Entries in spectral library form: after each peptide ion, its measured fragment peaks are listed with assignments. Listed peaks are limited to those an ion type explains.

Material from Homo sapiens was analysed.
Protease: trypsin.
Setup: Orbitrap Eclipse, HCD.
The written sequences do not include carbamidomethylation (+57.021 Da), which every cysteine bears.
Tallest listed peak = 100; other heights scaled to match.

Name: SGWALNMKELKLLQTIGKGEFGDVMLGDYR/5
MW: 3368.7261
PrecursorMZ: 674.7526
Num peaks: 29
120.080 7 Imm-F
136.075 7 Imm-Y
145.060 6 b2
159.091 23 Imm-W
175.118 10 y1
186.124 7 internal GK
312.160 10 y5 2+
331.139 14 b3
338.182 100 y2
402.178 15 b4
453.209 6 y3
510.231 86 y4
515.261 4 b5
623.315 87 y5
686.378 7 b12 2+
742.923 4 b13 2+
754.357 35 y6
806.944 7 b14 2+
839.778 53 b23 3+
857.477 6 b15 2+
872.799 6 b24 3+
879.443 6 y16 2+
914.010 6 b16 2+
914.494 4 y24 3+
1006.577 5 b18 2+
1099.616 7 b20 2+
1130.575 8 b10
1259.153 7 b23 2+
1308.678 5 b24 2+
Probability: 99%

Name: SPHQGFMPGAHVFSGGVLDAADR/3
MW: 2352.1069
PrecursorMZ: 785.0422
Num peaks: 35
110.071 43 Imm-H
120.081 3 Imm-F
157.097 5 a2
175.119 20 y1
237.135 5 internal HV
266.125 17 internal HQ
304.139 7 b3-H2O
322.150 9 b3
323.149 4 internal HQG
363.176 4 internal PHQ
432.221 24 y4
450.212 7 b4
547.247 5 y5
565.262 4 b11-H2O 2+
574.263 24 b11 2+
623.795 14 b12 2+
660.336 7 y6
672.339 9 y13 2+
723.684 41 y21 3+
724.019 60 y21 3+ isotope
756.029 4 y22 3+
816.422 7 y8
873.445 22 y9
952.463 22 y19 2+
960.478 49 y10
1007.990 11 y20-NH3 2+
1010.465 22 b10
1016.489 9 y20 2+
1016.995 13 y20 2+ isotope
1085.035 7 y21 2+
1107.547 100 y11
1147.533 6 b11
1206.614 36 y12
1343.677 6 y13
1568.782 7 y16
Probability: 99%